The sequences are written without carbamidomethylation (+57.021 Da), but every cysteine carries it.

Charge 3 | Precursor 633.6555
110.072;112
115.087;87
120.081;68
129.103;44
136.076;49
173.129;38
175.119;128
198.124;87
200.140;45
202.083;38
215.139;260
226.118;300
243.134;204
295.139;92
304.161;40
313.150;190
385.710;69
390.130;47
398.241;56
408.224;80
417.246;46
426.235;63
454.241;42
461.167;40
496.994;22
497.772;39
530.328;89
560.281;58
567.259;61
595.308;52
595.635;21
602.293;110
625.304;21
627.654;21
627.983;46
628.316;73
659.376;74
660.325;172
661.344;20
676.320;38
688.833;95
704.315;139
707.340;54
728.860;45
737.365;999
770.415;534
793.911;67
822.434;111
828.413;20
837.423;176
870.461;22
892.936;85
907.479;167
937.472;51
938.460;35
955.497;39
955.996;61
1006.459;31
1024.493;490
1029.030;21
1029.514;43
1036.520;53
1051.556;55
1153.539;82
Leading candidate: PQSLPGPWEHPIQQER
Certainty: 99%
Mods: none | Chemical formula: C85H127N25O25 | Monoisotopic mass: 1897.9435 Da | Matched intensity: 61% | Bond coverage: 11 of 15 | Protein: Bromodomain-containing protein 8 (BRD8, Q9H0E9) | Residues: 452-467 | Residues the ladder does not order: P1-Q2, P7-W8, P11-I12
Labelled peaks:
110.072;112 <Imm-H>
115.087;87 <?>
120.081;68 <?>
129.103;44 <?>
136.076;49 <?>
173.129;38 <?>
175.119;128 <y1>
198.124;87 <a2>
200.140;45 <?>
202.083;38 <?>
215.139;260 <?>
226.118;300 <b2>
243.134;204 <?>
295.139;92 <b3-H2O>
304.161;40 <y2>
313.150;190 <b3>
385.710;69 <y6^2>
390.130;47 <?>
398.241;56 <a4>
408.224;80 <b4-H2O>
417.246;46 <?>
426.235;63 <b4>
454.241;42 <y7^2>
461.167;40 <?>
496.994;22 <?>
497.772;39 <?>
530.328;89 <?>
560.281;58 <y4>
567.259;61 <int(PGPWE)>
595.308;52 <?>
595.635;21 <?>
602.293;110 <?>
625.304;21 <?>
627.654;21 <p-H2O^3>
627.983;46 <p-NH3^3>
628.316;73 <p-NH3^3 13C>
659.376;74 <?>
660.325;172 <y10^2>
661.344;20 <b12-H2O^2>
676.320;38 <?>
688.833;95 <y11^2>
704.315;139 <int(PGPWEH)>
707.340;54 <?>
728.860;45 <?>
737.365;999 <y12^2>
770.415;534 <y6>
793.911;67 <y13^2>
822.434;111 <?>
828.413;20 <y14-H2O^2>
837.423;176 <y14^2>
870.461;22 <?>
892.936;85 <y15-NH3^2>
907.479;167 <y7>
937.472;51 <?>
938.460;35 <?>
955.497;39 <?>
955.996;61 <?>
1006.459;31 <?>
1024.493;490 <?>
1029.030;21 <?>
1029.514;43 <?>
1036.520;53 <y8>
1051.556;55 <?>
1153.539;82 <?>

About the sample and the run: The sample was sourced from Homo sapiens. Fragmented by HCD.